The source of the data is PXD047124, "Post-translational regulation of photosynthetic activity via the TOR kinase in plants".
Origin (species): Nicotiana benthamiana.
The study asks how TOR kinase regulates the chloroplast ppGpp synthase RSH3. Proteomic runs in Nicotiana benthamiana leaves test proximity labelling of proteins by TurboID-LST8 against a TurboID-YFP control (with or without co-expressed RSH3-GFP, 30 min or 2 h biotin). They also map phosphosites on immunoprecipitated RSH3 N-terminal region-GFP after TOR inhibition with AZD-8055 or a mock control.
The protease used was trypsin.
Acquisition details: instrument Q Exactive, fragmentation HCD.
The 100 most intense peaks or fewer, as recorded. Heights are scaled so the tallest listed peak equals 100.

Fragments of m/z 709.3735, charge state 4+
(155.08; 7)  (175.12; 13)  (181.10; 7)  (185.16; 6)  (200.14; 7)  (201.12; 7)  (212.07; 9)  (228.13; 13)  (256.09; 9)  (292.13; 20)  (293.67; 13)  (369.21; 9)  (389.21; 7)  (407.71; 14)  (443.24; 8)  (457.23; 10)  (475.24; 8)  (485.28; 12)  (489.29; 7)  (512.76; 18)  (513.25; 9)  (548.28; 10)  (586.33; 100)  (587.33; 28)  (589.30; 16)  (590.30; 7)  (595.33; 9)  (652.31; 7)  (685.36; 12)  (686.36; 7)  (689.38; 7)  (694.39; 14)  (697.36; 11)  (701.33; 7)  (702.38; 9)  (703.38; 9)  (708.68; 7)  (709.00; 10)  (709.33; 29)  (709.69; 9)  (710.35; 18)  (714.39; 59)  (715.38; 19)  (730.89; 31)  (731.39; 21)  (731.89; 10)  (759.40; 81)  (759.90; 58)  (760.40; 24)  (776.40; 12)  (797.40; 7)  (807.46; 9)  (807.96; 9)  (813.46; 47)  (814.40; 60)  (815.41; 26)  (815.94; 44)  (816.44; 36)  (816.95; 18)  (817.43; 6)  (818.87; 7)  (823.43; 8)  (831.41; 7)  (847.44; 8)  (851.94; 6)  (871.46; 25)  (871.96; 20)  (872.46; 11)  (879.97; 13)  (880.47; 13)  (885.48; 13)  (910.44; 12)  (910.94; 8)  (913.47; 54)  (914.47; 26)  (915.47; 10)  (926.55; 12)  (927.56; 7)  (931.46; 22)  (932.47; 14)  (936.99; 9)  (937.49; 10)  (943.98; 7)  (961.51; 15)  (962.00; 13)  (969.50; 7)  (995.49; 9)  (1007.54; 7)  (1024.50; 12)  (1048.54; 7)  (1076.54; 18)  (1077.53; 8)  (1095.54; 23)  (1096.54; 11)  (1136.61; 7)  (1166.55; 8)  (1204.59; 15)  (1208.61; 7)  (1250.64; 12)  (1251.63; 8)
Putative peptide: LGRTGAEEVYQLGPLNEYERIGLEK
Chance of being right: 99%
PTMs: none; Calculated mass: 2833.4610 Da; Explained intensity: 46%; Backbone bonds with an ion: 10 of 24; From protein: malate dehydrogenase (LOC107797501, A0A1S4AGW0); Location: 315-339; Measured neutral mass: 2833.465 Da; Stretches of unproven order: L1-G5, A6-E7, P14-L15, N16-E17, Y18-K25
Fragment assignments:
ion	m/z
b8++	407.71
b9++	457.23
b5	485.28
b7	685.36
y12++	730.89
y12++ 13C	731.39
y12++ 13C2	731.89
y13++	759.40
y13++ 13C	759.90
y13++ 13C2	760.40
b8	814.40
b8 13C	815.41
y14++	815.94
y14++ 13C	816.44
y14++ 13C2	816.95
y15-NH3++	871.46
y15-NH3++ 13C	871.96
y15-NH3++ 13C2	872.46
y15++	879.97
y15++ 13C	880.47
a9	885.48
b9	913.47
b9 13C	914.47
b9 13C2	915.47
y16++	961.51
y16++ 13C	962.00
y8	1007.54
a10	1048.54
b10	1076.54
b10 13C	1077.53
b11	1204.59
y10	1250.64
y10 13C	1251.63